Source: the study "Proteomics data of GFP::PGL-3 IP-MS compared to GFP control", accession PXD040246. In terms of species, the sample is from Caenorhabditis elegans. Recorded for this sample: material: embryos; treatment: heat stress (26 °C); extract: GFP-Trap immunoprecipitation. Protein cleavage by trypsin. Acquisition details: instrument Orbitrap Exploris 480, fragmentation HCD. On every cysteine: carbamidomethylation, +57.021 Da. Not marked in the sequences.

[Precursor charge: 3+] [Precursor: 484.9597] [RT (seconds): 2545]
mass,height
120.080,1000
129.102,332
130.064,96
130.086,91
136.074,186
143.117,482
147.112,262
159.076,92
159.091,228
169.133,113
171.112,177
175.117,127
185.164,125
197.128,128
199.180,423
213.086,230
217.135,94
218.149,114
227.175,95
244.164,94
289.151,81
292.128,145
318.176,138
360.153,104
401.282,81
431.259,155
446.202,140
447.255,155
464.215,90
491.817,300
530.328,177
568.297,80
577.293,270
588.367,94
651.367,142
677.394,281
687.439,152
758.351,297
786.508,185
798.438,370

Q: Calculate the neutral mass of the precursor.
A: Taking the proton mass 1.00728 off the m/z and then multiplying by 3 gives 1451.857 Da.

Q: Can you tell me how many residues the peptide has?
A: The peptide has 13 residues.

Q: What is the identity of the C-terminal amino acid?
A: It is lysine (K).

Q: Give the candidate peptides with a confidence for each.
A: LIEDPVVVELAKK - almost certain

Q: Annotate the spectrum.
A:
199.180  a2
129.102  y1-18
491.817  y9(2+)
147.112  y1
786.508  y7
687.439  y6
227.175  b2
588.367  y5
130.086  y1-17
568.297  b5

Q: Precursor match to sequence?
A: By calculation the m/z is 484.9606, which means an error of -1.8 ppm.

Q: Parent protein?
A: NADP-dependent oxidoreductase domain-containing protein (CELE_F53F1.2, P91997), residues 218 to 230.

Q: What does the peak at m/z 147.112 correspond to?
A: m/z 147.112 corresponds to y1, i.e. the last residue (K), charge 1+.